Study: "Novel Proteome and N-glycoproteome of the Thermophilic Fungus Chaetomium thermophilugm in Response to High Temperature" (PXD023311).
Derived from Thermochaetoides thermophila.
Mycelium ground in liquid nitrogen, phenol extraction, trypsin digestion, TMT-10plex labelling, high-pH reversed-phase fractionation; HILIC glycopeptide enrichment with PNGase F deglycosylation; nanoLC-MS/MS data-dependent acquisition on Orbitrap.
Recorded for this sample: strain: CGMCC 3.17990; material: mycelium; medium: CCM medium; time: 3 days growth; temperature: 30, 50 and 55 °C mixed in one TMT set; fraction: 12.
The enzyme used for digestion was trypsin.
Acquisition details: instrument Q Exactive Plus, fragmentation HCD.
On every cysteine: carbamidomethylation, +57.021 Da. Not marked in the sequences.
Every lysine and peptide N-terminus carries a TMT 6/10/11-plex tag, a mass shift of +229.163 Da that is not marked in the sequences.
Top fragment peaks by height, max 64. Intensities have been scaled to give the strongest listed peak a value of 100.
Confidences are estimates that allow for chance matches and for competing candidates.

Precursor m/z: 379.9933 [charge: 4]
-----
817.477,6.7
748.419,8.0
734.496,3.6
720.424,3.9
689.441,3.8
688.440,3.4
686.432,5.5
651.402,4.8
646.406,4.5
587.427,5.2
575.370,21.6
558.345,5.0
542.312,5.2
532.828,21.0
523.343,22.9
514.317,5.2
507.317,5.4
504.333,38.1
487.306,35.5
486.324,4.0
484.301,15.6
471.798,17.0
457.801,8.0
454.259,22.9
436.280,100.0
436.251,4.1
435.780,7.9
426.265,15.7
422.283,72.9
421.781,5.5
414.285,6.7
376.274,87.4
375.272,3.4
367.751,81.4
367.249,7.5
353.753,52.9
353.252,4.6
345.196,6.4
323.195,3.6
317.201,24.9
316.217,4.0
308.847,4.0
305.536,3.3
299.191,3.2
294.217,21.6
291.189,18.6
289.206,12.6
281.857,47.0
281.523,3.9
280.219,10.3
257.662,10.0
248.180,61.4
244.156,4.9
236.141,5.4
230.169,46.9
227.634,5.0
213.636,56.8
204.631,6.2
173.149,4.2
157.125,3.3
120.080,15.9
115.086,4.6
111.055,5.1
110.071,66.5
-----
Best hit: KFHAAQK (0.99)
Mods: only the fixed ones; Molecular formula: C62[13C]12H120N15[15N]3O15; Theoretical neutral mass: 1515.9494 Da; Precursor mass error: -3.5 ppm; Matched intensity: 49%; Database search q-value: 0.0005; Protein match: Histidine biosynthesis trifunctional protein (CTHT_0060690, G0SF38); Location: 525-531; Organism: Chaetomium thermophilum; Order taken from the database: none
Identified fragments: 110.071: imm H | 120.080: imm F | 230.169: intact tag | 244.156: y2-NH3++ | 291.189: b3+++ | 294.217: b1++ | 367.751: b2++ | 376.274: y1 | 436.280: b3++ | 471.798: b4++ | 486.324: y2-H2O | 487.306: y2-NH3 | 504.333: y2 | 507.317: b5++ | 558.345: y3-NH3 | 575.370: y3 | 587.427: b1 | 646.406: y4 | 734.496: b2